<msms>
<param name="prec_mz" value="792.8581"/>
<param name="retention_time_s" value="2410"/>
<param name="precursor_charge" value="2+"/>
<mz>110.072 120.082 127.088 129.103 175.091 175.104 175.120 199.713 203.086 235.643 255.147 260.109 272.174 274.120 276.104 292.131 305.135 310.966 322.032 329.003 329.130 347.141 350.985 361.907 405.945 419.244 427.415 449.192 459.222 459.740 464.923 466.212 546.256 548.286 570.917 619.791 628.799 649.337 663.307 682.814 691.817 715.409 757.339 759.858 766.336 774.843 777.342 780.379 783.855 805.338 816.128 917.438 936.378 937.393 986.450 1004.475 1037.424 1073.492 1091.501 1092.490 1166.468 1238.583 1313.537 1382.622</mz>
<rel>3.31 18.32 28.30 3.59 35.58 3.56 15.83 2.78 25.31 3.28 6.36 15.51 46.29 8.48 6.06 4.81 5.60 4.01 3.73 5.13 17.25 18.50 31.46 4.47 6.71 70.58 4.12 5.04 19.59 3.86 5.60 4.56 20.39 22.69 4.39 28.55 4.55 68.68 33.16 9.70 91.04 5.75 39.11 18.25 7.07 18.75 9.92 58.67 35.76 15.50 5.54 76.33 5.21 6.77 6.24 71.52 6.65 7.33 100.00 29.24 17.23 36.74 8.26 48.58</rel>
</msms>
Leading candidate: AMGSFSSHMTEFPR
Est. probability: 99%
Competing matches: none close
Mods: none
Formula: C68H101N19O21S2
Error: +9.8 ppm
Matched intensity: 83%
Cleavages seen: 13 of 13
Protein match: Basic helix-loop-helix ARNT-like protein 2 (BMAL2, Q8WYA1)
Precursor neutral mass: 1583.702 Da
Residues whose order the peaks leave open: none
Matched peaks:
y1: 175.120
y2: 272.174
y3: 419.244
y4: 548.286
y5: 649.337
y6: 780.379
y7: 917.438
y7(2+): 459.222
y8: 1004.475
y9: 1091.501
y9(2+): 546.256
y10: 1238.583
y10(2+): 619.791
y11(2+): 663.307
y12: 1382.622
y12(2+): 691.817
y13(2+): 757.339
b2: 203.086
b3: 260.109
b4: 347.141
b8: 805.338
b9: 936.378
b10: 1037.424
b11: 1166.468
b12: 1313.537
y2-17: 255.147
y8-18: 986.450
y9-18: 1073.492
y12-18(2+): 682.814
b4-18: 329.130
a2: 175.091
a8: 777.342
parent-18(2+): 783.855
int. GSF-18: 274.120
int. MGS: 276.104
int. GSF: 292.131
imm H: 110.072
imm F: 120.082

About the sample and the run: The origin of the sample is Homo sapiens. The peptide ions were fragmented by HCD.